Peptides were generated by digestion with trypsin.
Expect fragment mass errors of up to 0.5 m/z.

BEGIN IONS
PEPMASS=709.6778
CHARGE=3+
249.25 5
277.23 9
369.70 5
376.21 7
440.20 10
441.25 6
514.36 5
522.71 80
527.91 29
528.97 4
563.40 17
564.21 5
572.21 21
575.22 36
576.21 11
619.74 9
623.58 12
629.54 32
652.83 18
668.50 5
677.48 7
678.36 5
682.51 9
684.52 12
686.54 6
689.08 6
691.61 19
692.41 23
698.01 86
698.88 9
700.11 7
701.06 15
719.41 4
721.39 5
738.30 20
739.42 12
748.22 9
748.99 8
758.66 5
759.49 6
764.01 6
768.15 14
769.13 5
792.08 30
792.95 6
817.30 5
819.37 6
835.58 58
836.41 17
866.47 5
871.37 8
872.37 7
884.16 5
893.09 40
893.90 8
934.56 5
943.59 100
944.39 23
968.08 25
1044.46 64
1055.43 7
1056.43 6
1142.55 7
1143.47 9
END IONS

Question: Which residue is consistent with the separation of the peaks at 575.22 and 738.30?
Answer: The step is 163.08; tyrosine (Y) has residue mass 163.06 and matches it.

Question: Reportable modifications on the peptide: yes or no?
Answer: Modifications to report: none.

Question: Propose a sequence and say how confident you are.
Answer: QITDSSQELASTKYPSTDR
Match confidence: high
Close rivals: none

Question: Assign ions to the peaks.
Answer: 575.22 y(5) | 738.30 y(6) | 369.70 y(6)^2+ | 866.47 y(7) | 527.91 y(9)^2+ | 563.40 y(10)^2+ | 619.74 y(11)^2+ | 684.52 y(12)^2+ | 748.22 y(13)^2+ | 792.08 y(14)^2+ | 835.58 y(15)^2+ | 893.09 y(16)^2+ | 943.59 y(17)^2+ | 629.54 y(17)^3+ | 721.39 y(6)-NH3 | 440.20 b(4)-H2O | 871.37 b(8)-H2O | 1142.55 b(11)-H2O | 768.15 b(14)-H2O^2+ | 968.08 b(18)-H2O^2+ | 576.21 y(5) 13C | 739.42 y(6) 13C

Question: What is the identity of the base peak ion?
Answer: At m/z 943.59: y(17)^2+, corresponding to the last 17 residues (TDSSQELASTKYPSTDR), charge 2+.